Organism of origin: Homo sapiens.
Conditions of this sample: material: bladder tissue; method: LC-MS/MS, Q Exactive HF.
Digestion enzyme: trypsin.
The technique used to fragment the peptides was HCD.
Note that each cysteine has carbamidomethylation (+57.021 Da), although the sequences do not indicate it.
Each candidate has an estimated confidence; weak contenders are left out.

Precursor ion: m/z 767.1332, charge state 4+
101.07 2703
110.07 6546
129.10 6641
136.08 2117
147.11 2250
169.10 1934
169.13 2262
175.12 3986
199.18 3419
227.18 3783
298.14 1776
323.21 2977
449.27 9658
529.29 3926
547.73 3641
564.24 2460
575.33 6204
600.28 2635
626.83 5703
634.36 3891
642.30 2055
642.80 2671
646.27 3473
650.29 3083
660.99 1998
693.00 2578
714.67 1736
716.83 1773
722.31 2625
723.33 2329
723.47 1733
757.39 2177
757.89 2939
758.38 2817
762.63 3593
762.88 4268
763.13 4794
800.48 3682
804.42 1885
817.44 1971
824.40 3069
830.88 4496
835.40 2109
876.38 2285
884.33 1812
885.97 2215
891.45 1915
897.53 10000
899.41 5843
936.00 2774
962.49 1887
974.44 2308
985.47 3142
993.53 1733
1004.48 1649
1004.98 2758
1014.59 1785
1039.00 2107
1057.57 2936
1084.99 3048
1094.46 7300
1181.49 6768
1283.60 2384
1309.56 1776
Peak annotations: y1 175.12; y5 575.33; y7 800.48; y8 897.53; y8++ 449.27; y9 1057.57; y9++ 529.29; y11++ 634.36; y16++ 936.00; b4 564.24; b6 722.31; b7 835.40; b13++ 716.83; b15++ 830.88; b16++ 899.41; b18++ 1004.48; b19+++ 723.33; precursor-NH3++++ 762.63; PPK internal 323.21; imm H 110.07; imm Y 136.08; precursor-NH3++++ iso1 762.88; precursor-NH3++++ iso2 763.13; b18++ iso1 1004.98
Interpretation: RYEDGTISSNATHVEHPLCPPKPGFVR selected as M+1
Certainty: 0.90
Modified residues: only the fixed ones
Theoretical neutral mass: 3063.4985 Da
Protein: StAR-related lipid transfer protein 5 (STARD5, Q9NSY2)
Location: 124-150
Species: Homo sapiens
Precursor neutral mass: 3064.504 Da (M+1 peak)
Order not fixed by the main ion series: R1-D4, G5-T6, S8-A11, T12-H13, V14-E15, P17-L18, P21-K22, P23-V26